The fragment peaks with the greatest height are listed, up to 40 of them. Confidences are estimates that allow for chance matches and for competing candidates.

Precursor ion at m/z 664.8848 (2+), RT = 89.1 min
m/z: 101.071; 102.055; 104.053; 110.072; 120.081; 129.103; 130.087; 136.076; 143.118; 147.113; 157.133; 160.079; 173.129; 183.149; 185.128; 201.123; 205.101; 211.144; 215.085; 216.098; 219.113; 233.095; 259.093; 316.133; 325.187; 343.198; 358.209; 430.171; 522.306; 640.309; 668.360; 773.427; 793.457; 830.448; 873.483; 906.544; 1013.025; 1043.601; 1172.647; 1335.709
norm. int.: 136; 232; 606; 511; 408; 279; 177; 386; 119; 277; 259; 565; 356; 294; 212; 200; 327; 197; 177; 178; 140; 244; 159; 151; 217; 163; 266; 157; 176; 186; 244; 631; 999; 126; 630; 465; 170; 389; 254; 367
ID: ALTGLPFVTAPNK - 99%
Modifications: none
Formula: C62H101N15O17
Mass error: +3.8 ppm
Source protein: Fumarate hydratase, mitochondrial (Fh, P97807)
Protein positions: 296-308
Protein's organism: Mus musculus
Precursor neutral mass: 1327.755 Da
Explained peaks: immonium F (120.08), y1-H2O+ (129.10), y1-NH3+ (130.09), y1+ (147.11), a2+ (157.13), b2+ (185.13), b4-H2O+ (325.19), b4+ (343.20), y3+ (358.21), y8+ (873.48)

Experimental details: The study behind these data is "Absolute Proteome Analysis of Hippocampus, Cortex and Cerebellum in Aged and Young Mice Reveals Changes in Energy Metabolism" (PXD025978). The biological source of the sample is Mus musculus. Sample conditions: strain: C57BL/10J; extract: SDS lysate, MED FASP LysC and trypsin digest. The digest was prepared with trypsin. Data were collected with HCD fragmentation on Q Exactive HF.